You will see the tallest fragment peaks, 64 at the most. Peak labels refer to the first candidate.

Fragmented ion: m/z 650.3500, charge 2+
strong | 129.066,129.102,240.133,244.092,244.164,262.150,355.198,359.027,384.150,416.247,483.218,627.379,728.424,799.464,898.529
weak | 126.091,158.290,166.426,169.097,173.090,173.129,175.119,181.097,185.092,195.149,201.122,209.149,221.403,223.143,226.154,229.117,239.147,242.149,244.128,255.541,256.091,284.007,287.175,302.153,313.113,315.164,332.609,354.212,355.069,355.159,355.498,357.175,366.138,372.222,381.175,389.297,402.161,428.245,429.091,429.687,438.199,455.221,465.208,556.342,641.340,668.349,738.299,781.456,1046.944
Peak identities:
| m/z | ion |
|---|---|
| 129.066 | b2 |
| 129.102 | y1-H2O |
| 173.090 | AT internal |
| 173.129 | TV-CO internal |
| 201.122 | TV internal |
| 226.154 | y2-H2O |
| 242.149 | IQ internal |
| 244.092 | b3 |
| 244.128 | ATA internal |
| 244.164 | y2 |
| 315.164 | ATAA internal |
| 354.212 | y3-H2O |
| 355.198 | y3-NH3 |
| 372.222 | y3 |
| 384.150 | b5-H2O |
| 402.161 | b5 |
| 483.218 | b6-H2O |
| 556.342 | y5 |
| 627.379 | y6 |
| 641.340 | parent-H2O++ |
| 728.424 | y7 |
| 781.456 | y8-H2O |
| 799.464 | y8 |
| 898.529 | y9 |
Leading candidate: GAN[Deamidated]GTVATAAIQPK
How sure: 0.99
Error: +1.9 ppm; Source protein: SH3 domain-containing kinase-binding protein 1 (SH3KBP1, Q96B97); Residues: 195-208; Organism: Homo sapiens; Residues the ladder does not order: G1-A2, G4-T5, A10-I11, P13-K14

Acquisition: The sample originates from Homo sapiens. Fragmentation used: HCD.